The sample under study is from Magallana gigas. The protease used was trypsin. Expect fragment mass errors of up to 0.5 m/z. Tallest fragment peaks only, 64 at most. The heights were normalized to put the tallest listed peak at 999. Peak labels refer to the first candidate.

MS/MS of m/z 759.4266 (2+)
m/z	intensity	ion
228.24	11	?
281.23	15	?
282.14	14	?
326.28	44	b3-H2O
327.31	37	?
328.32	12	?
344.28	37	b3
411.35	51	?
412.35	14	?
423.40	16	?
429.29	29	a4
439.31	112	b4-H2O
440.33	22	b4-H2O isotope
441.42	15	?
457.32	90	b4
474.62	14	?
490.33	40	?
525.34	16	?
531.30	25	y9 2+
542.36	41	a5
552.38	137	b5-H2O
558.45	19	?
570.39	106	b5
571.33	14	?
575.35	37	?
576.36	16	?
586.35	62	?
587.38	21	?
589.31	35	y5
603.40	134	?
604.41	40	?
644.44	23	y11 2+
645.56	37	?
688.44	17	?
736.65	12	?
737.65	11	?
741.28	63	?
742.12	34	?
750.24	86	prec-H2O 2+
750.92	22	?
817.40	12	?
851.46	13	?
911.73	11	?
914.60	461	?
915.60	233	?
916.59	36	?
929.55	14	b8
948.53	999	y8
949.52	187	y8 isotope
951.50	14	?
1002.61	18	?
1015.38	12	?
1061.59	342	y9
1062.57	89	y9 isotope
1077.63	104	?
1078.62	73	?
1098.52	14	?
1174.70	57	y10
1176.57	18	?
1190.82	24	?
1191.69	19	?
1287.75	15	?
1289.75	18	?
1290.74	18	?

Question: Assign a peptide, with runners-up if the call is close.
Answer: ETLILPYVDVDLK
Reliability: 0.99

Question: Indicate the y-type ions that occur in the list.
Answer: y5, y8, y9, y10 and y11.

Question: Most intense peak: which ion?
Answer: m/z 948.53 is assigned as y8, that is, the last 8 residues (PYVDVDLK), charge 1+.

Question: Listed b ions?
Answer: b3, b4, b5 and b8.

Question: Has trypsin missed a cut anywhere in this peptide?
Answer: The peptide contains none.